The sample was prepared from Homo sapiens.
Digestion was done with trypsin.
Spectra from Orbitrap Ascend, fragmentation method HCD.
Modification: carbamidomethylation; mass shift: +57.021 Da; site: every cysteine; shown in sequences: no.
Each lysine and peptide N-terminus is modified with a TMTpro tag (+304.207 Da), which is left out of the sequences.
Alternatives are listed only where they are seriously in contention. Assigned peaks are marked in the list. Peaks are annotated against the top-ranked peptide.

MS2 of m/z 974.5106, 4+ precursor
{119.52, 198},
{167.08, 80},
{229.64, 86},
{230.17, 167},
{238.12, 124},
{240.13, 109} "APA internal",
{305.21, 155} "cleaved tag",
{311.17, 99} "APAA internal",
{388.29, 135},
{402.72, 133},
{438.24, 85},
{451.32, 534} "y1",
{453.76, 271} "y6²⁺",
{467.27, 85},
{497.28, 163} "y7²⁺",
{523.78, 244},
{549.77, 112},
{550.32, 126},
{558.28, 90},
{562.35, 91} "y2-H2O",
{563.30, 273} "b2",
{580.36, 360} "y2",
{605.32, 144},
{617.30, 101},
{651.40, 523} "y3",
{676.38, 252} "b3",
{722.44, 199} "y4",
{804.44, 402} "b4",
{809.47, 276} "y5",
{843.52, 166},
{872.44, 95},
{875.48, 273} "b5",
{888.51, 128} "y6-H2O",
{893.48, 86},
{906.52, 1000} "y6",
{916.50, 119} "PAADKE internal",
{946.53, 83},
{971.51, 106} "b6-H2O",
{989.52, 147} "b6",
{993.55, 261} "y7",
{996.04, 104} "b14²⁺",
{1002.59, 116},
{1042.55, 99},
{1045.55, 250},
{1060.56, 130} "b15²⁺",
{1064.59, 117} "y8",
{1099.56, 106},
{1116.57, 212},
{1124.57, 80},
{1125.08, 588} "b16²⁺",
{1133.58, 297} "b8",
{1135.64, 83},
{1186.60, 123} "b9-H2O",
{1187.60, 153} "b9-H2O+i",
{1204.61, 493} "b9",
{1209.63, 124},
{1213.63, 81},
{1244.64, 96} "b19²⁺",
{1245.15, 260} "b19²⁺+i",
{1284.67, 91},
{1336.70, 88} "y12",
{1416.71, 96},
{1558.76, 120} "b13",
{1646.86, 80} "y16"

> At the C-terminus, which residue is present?
It is lysine (K).

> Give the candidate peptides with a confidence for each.
EELQANGSAPAADKEEPAAAGSGAASPSAAEK (near certain)